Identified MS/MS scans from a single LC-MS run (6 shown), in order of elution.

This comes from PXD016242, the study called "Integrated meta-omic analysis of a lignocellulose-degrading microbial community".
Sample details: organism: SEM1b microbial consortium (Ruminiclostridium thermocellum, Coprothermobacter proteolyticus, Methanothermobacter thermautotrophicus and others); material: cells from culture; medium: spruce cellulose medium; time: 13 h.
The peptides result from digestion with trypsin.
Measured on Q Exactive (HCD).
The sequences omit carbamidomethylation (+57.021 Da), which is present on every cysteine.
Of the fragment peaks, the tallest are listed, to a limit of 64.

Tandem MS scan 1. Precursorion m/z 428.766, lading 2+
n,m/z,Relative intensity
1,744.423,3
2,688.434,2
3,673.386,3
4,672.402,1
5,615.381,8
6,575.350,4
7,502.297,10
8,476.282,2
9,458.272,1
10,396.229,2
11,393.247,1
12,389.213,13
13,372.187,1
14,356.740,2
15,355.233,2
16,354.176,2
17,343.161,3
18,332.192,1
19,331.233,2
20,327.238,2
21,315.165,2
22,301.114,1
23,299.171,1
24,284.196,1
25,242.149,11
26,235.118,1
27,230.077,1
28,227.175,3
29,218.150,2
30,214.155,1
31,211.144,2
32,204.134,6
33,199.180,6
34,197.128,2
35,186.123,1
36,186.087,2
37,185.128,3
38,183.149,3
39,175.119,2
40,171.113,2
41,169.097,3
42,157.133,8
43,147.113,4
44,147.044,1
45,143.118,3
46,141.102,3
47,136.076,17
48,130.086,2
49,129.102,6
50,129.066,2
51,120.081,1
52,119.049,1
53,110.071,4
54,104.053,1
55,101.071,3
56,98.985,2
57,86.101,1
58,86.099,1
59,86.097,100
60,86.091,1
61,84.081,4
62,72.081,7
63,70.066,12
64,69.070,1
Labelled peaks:
- y1, 147.113
- y2, 204.134
- y3, 332.192
- y4, 389.213
- y5, 502.297
- y6, 615.381
- y8++, 393.247
- b2, 129.066
- b3, 242.149
- b4, 355.233
- y1-H2O, 129.102
- y1-NH3, 130.086
- y2-H2O, 186.123
- y3-NH3, 315.165
- y4-NH3, 372.187
- a2, 101.071
- a3, 214.155
- a4, 327.238
- int(GI-CO), 143.118
- int(GI), 171.113
- int(GQ), 186.087
- int(IL-CO), 199.180
- int(IL), 227.175
- int(GIL), 284.196
- int(IGQ), 299.171
- Imm-K-NH3, 84.081
- Imm-L/I, 86.097
Peptide call: AGILIGQGK (confident, 99%)
Monoisotopic mass: 855.5178 Da
Backbone bonds with an ion: 8 of 8

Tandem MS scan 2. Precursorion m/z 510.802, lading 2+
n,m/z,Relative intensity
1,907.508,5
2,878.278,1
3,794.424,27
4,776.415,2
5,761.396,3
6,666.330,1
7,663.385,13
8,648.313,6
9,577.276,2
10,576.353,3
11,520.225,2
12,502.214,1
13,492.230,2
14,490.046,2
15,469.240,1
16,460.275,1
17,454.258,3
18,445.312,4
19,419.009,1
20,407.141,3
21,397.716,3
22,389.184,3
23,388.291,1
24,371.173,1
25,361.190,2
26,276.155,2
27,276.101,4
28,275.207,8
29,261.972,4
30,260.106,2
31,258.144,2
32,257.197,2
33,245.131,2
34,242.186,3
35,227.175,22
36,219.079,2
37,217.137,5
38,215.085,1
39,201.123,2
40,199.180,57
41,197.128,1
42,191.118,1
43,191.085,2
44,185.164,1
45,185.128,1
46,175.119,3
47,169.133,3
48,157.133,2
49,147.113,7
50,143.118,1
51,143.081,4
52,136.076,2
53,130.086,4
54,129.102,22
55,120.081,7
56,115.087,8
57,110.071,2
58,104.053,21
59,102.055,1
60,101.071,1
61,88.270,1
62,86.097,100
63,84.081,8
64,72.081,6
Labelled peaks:
- y1, 147.113
- y2, 275.207
- y3, 388.291
- y4, 445.312
- y5, 576.353
- y6, 663.385
- y7, 794.424
- y7++, 397.716
- y8, 907.508
- y8++, 454.258
- b2, 227.175
- y1-H2O, 129.102
- y1-NH3, 130.086
- y2-H2O, 257.197
- y7-H2O, 776.415
- a2, 199.180
- int(MS-CO), 191.085
- int(LM-CO), 217.137
- int(MS), 219.079
- int(LK), 242.186
- int(LM), 245.131
- int(SMG), 276.101
- int(SMGL), 389.184
- int(MSMG), 407.141
- Imm-K-NH3, 84.081
- Imm-L/I, 86.097
- Imm-M, 104.053
Peptide call: LLMSMGLKK (confident, 99%)
Monoisotopic mass: 1019.5871 Da
Backbone bonds with an ion: 8 of 8

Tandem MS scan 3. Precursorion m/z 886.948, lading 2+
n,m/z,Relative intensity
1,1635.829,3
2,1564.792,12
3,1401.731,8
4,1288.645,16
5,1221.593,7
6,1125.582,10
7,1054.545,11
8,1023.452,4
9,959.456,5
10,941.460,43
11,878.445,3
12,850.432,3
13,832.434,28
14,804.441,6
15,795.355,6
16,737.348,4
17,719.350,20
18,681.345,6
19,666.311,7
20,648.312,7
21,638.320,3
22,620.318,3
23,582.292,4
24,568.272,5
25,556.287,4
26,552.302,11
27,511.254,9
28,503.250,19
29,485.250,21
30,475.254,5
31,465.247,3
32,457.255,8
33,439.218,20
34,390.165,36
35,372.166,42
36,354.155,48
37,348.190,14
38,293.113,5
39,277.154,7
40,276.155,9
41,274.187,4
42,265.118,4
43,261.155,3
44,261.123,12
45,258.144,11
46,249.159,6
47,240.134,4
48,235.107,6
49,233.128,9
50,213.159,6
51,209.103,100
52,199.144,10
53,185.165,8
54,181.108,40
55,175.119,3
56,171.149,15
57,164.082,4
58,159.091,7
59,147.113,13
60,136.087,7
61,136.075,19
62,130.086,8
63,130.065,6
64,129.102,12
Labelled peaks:
- y1, 147.113
- y2, 276.155
- y3, 439.218
- y4, 552.302
- y5, 681.345
- y7, 941.460
- y8, 1054.545
- y9, 1125.582
- y10, 1288.645
- y11, 1401.731
- y12, 1564.792
- y13, 1635.829
- b2, 209.103
- b3, 372.166
- b4, 485.250
- b5, 648.312
- b6, 719.350
- b7, 832.434
- b8++, 465.247
- b10, 1221.593
- y1-H2O, 129.102
- y1-NH3, 130.086
- y2-H2O, 258.144
- b3-H2O, 354.155
- a2, 181.108
- a4, 457.255
- a5, 620.318
- a7, 804.441
- int(PY-CO), 233.128
- int(AY), 235.107
- int(YI-CO), 249.159
- int(PY), 261.123
- int(YE-CO), 265.118
- int(YI), 277.154
- int(YE), 293.113
- int(AYI), 348.190
- int(PYE), 390.165
- int(LPYE), 503.250
- int(AYIY), 511.254
- int(PYEIY), 666.311
- int(PYEIYE), 795.355
- Imm-Y, 136.075
Peptide call: HAYIYALPYEIYEK (confident, 99%)
Monoisotopic mass: 1771.8821 Da
Backbone bonds with an ion: 13 of 13

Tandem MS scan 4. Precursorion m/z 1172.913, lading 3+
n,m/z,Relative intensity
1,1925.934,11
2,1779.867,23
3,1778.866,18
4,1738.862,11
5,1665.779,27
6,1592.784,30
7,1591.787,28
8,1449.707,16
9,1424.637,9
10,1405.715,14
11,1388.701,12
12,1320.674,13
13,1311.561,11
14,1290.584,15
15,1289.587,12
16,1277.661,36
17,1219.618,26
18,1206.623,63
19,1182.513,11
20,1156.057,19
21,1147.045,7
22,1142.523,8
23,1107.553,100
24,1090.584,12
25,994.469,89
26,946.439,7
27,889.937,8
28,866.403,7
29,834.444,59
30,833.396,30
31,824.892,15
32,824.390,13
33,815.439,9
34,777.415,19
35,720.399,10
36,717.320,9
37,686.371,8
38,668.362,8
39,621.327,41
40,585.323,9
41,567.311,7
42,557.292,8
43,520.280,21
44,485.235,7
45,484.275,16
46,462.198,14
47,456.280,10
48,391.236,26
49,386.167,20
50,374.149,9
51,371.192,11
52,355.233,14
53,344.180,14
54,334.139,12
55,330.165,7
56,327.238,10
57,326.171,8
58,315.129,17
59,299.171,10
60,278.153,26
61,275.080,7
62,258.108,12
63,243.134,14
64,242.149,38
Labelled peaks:
- y2, 278.153
- y3, 391.236
- y4, 520.280
- y5, 621.327
- y6, 720.399
- y7, 777.415
- y8, 834.444
- y9, 994.469
- y10, 1107.553
- y11, 1206.623
- y12, 1277.661
- y13, 1405.715
- y15, 1591.787
- y16, 1738.862
- b3, 242.149
- b4, 355.233
- b5, 484.275
- b6, 585.323
- b7, 686.371
- b10, 1090.584
- b11, 1219.618
- b12, 1320.674
- b13, 1449.707
- b15, 1665.779
- b15++, 833.396
- b16, 1778.866
- b16++, 889.937
- b17, 1925.934
- b21++, 1156.057
- y13-NH3, 1388.701
- b6-H2O, 567.311
- b7-H2O, 668.362
- b15-H2O++, 824.390
- b21-H2O++, 1147.045
- a4, 327.238
- a5, 456.280
- int(LE), 243.134
- int(EQ), 258.108
- int(CGG), 275.080
- int(QAV), 299.171
- int(GEQ), 315.129
- int(LET-H2O), 326.171
- int(TDL), 330.165
- int(FGE), 334.139
- int(LET), 344.180
- int(CGGV), 374.149
- int(GEQA), 386.167
- int(FGEQ), 462.198
- b15-H2O++ 13C, 824.892
- y15 13C, 1592.784
- b16 13C, 1779.867
Peptide call: AGILETTFKEETETDLFGEQAVLCGGVTELMK (confident, 99%)
Monoisotopic mass: 3515.7052 Da
Backbone bonds with an ion: 24 of 31

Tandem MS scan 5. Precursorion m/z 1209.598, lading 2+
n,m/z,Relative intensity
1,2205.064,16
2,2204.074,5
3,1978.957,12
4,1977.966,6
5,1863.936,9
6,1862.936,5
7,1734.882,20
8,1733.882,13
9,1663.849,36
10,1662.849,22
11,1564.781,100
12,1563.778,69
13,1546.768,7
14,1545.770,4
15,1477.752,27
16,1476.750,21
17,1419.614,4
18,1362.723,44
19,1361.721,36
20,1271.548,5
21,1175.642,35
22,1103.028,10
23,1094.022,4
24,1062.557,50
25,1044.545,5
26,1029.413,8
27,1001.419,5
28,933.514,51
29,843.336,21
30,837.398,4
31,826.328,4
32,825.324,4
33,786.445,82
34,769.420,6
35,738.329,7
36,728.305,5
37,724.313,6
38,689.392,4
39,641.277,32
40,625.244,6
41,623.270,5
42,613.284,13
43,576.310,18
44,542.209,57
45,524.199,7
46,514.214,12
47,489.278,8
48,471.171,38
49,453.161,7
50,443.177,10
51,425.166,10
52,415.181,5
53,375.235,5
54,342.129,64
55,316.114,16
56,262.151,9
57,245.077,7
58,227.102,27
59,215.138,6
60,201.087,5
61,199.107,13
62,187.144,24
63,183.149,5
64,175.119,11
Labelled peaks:
- y1, 175.119
- y2, 262.151
- y3, 375.235
- y4, 489.278
- y5, 576.310
- y6, 689.392
- y7, 786.445
- y8, 933.514
- y9, 1062.557
- y10, 1175.642
- y11, 1361.721
- y12, 1476.750
- y13, 1563.778
- y14, 1662.849
- y15, 1733.882
- y16, 1862.936
- y17, 1977.966
- b2, 215.138
- y7-NH3, 769.420
- y9-H2O, 1044.545
- y13-H2O, 1545.770
- y19-NH3++, 1094.022
- b7-H2O, 738.329
- b8-H2O, 837.398
- a2, 187.144
- int(PE-CO), 199.107
- int(EA), 201.087
- int(PE), 227.102
- int(ED), 245.077
- int(DEA), 316.114
- int(PED), 342.129
- int(DEAV), 415.181
- int(PEDE), 471.171
- int(PEDEA), 542.209
- int(PEDEAV), 641.277
- y11 13C, 1362.723
- y12 13C, 1477.752
- y13-H2O 13C, 1546.768
- y13 13C, 1564.781
- y14 13C, 1663.849
- y15 13C, 1734.882
- y16 13C, 1863.936
- y17 13C, 1978.957
Peptide call: TIPEDEAVSDWIEFPLSNLSR (confident, 99%)
Monoisotopic mass: 2417.1751 Da
Backbone bonds with an ion: 18 of 20

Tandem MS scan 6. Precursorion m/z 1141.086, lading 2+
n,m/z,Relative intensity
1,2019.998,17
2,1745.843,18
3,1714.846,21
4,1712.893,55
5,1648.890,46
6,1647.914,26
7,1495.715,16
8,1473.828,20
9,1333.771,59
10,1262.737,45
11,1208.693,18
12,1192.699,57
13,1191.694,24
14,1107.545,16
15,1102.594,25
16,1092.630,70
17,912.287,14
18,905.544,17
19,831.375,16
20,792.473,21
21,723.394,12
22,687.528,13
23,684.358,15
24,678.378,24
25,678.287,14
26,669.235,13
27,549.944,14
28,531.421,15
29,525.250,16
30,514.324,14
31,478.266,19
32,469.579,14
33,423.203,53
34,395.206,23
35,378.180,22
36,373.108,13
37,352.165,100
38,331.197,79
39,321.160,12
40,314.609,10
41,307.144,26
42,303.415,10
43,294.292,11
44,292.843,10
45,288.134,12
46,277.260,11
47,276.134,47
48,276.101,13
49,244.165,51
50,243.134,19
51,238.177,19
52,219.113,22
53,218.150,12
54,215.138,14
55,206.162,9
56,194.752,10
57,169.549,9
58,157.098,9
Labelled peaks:
- y2, 244.165
- y3, 331.197
- y4, 478.266
- y6, 678.378
- y10, 1092.630
- y11, 1191.694
- y12, 1262.737
- y13, 1333.771
- b3, 352.165
- b4, 423.203
- y15-CH4SO, 1473.828
- b20-H2O, 2019.998
- a4, 395.206
- int(GM[Oxidation]A), 276.101
- int(GFA), 276.134
Peptide call: FGFAFSSGM[Oxidation]AAVSTILSLFSPK (fairly confident, 90%)
Monoisotopic mass: 2280.1500 Da
Backbone bonds with an ion: 10 of 21